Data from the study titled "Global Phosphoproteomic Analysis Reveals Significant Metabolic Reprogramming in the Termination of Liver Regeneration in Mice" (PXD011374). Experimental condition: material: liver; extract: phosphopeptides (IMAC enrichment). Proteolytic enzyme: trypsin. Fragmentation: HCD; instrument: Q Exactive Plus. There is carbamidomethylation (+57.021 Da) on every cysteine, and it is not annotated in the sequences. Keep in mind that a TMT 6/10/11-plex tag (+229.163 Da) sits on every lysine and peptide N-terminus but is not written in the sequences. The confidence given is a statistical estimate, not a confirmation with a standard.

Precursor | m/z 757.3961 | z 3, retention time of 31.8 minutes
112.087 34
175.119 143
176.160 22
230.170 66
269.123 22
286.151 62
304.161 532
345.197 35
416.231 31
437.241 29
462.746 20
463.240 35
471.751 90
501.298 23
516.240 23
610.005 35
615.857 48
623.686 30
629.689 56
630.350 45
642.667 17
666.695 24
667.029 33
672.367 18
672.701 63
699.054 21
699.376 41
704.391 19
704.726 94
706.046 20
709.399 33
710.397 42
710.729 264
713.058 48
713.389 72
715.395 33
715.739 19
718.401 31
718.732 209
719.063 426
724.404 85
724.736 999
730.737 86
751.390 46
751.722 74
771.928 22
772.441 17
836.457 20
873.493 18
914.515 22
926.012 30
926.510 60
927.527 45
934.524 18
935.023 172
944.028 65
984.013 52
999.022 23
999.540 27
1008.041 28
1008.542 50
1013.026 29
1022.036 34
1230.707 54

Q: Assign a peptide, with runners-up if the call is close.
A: DRESRS[Phospho]PFLKPDER
Confidence: near certain

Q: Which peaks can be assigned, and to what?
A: 175.119 is y1, 304.161 is y2, 516.240 is y4, 873.493 is y5, 1230.707 is y8, 615.857 is y8++, 642.667 is y13+++, 345.197 is b1, 501.298 is b2, 437.241 is b5++, 984.013 is b12++, 286.151 is y2-H2O, 771.928 is y11-H3PO4++, 836.457 is y12-H3PO4++, 914.515 is y13-H3PO4++, 471.751 is b6-H3PO4++, 935.023 is b12-H3PO4++, 999.540 is b13-H3PO4++, 724.736 is prec-H3PO4+++, 751.390 is prec-H2O+++, 751.722 is prec-NH3+++, 112.087 is R-NH3 immonium, 230.170 is whole tag